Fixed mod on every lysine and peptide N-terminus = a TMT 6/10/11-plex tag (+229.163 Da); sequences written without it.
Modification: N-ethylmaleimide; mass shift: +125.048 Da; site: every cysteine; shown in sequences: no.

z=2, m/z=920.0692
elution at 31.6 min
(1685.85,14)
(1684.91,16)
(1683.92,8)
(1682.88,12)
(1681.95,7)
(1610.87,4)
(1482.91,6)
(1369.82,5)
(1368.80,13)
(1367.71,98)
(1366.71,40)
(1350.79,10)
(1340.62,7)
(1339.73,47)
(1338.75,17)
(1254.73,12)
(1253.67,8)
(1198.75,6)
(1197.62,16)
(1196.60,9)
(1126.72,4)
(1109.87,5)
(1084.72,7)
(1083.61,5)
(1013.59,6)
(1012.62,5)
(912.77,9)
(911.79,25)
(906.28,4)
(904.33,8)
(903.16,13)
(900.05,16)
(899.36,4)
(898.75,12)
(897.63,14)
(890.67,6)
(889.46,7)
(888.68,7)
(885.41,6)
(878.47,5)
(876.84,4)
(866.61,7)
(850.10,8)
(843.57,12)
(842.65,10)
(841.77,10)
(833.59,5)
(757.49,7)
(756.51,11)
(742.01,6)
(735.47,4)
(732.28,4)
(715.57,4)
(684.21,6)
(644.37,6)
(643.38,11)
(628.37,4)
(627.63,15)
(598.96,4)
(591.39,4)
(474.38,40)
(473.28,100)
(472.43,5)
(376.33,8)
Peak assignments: 376.33 = y_1; 473.28 = y_2; 643.38 = y_4; 1083.61 = y_8; 756.51 = b_4; 1012.62 = b_6; 1196.60 = b_8; 1253.67 = b_9; 1366.71 = b_10; 866.61 = b_5-H2O; 1338.75 = a_10; 911.79 = p-NH3++; 474.38 = y_2 M+1; 644.37 = y_4 M+1
Possible identities:
1) QRLEQQLAGIPK	0.99
PTMs: only the fixed ones | Elemental formula: C76[13C]8H145N21[15N]2O22 | Organism: Mus musculus | Residues whose order the peaks leave open: Q1-E4, L7-A8

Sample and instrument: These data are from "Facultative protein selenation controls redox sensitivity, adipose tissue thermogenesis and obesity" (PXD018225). Origin (species): Mus musculus. The study developed a mass spectrometric method to detect selenium incorporated into proteins in place of sulfur, focusing on thermogenic adipose tissue in mice. It examined facultative selenocysteine incorporation at cysteine sites such as UCP1 C253 and the effect of dietary selenium supplementation. Peptides were produced with trypsin as the protease. Acquisition details: instrument LTQ Orbitrap Velos, fragmentation CID. Fragment tolerance: 0.5 m/z.